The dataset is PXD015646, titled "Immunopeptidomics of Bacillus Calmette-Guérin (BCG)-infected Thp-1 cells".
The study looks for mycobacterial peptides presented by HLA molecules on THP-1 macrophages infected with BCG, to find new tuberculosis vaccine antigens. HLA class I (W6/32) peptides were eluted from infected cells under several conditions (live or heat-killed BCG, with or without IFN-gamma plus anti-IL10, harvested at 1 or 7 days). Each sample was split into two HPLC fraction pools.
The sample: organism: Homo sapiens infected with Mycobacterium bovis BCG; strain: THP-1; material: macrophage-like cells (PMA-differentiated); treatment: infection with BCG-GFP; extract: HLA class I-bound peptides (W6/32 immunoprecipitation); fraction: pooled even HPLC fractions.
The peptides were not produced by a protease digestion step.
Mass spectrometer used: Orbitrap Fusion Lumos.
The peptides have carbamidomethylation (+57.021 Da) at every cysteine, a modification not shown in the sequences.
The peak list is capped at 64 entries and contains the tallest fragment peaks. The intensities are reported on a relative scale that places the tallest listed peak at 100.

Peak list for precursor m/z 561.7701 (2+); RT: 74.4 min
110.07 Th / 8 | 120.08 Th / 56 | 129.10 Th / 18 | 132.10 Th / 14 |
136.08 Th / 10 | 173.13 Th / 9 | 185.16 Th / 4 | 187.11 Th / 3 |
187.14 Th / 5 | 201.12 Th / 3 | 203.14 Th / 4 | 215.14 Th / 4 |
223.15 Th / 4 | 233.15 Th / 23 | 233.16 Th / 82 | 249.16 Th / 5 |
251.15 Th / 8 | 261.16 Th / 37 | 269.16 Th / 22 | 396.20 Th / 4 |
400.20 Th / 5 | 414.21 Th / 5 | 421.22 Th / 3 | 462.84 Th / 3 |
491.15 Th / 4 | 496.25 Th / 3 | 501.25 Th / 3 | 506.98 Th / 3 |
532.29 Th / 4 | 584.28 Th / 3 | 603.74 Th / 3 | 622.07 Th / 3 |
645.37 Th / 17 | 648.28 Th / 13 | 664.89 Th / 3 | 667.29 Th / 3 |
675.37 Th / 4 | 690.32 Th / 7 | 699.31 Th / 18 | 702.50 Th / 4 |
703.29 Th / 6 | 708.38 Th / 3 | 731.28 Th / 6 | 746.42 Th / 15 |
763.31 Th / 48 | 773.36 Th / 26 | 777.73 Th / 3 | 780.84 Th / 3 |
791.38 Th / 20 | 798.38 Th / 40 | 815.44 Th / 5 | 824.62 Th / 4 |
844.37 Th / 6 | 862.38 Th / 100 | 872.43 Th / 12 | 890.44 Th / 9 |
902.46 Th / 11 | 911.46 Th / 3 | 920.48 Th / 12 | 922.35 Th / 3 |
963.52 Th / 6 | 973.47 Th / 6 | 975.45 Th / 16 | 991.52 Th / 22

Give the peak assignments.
{"110.07": "H immonium", "120.08": "F immonium", "132.10": "y1", "233.16": "a2", "251.15": "y2-H2O", "261.16": "b2", "269.16": "y2", "400.20": "y3", "501.25": "y4", "584.28": "y5-CH4SO", "648.28": "y5", "699.31": "y6-CH4SO", "763.31": "y6", "798.38": "y7-CH4SO", "844.37": "y7-H2O", "862.38": "y7", "911.46": "y8-CH4SO", "975.45": "y8"}

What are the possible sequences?
- FLVDM[+15.9949]TMHL 0.99

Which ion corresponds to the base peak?
That peak, m/z 862.38, is y7: the last 7 residues (VDMTMHL), charge 1+.

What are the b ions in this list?
b2.

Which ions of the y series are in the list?
y1, y2, y3, y4, y5, y6, y7 and y8.